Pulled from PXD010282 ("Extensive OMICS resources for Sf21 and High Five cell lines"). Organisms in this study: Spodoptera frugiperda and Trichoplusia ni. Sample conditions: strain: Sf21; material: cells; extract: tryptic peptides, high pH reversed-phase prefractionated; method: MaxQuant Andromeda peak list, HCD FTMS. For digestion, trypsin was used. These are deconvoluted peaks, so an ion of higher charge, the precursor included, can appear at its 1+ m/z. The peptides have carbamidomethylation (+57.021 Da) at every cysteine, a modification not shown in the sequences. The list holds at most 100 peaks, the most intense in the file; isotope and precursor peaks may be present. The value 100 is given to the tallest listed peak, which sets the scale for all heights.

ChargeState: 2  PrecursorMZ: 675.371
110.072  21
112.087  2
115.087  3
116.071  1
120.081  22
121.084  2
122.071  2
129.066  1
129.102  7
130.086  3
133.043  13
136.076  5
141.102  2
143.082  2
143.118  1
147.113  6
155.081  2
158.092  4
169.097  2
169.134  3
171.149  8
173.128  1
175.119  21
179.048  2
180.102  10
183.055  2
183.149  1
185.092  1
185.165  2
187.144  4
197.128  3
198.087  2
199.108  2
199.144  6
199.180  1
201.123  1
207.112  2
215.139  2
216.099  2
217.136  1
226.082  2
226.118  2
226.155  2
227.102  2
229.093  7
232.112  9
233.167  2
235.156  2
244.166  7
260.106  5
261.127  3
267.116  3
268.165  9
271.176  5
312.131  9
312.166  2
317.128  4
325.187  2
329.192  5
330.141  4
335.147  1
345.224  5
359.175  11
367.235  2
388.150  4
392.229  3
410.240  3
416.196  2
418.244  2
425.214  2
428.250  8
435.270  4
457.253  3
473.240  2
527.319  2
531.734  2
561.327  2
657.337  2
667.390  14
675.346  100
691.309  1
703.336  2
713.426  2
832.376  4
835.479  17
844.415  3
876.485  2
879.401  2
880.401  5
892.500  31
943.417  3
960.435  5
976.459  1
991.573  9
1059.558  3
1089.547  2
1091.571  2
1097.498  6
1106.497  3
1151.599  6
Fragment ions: 175.119 = y1 +R; 329.192 = y3 +PG; 457.253 = y5 +GA; 667.390 = y7 +PL; 835.479 = y9 +PA; 418.244 = y9++; 892.500 = y10 +G; 991.573 = y11 +V; 1151.599 = y12 +C; 199.144 = b2 +VV; 359.175 = b3 +C; 158.092 = y1-NH3; 312.166 = y3-NH3; 171.149 = a2; 226.118 = internal-GPA; 268.165 = internal-PLG; 317.128 = internal-CVG; 325.187 = internal-VGPA; 416.196 = internal-VCVG; 112.087 = immonium R-NH3; 133.043 = immonium C(cam)
Ranking:
1. VVCVGPAPLGAPGR (prob. 99%)
Explained intensity: 31%; Backbone bonds with an ion: 8 of 13; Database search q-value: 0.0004; Measured neutral mass: 1348.727 Da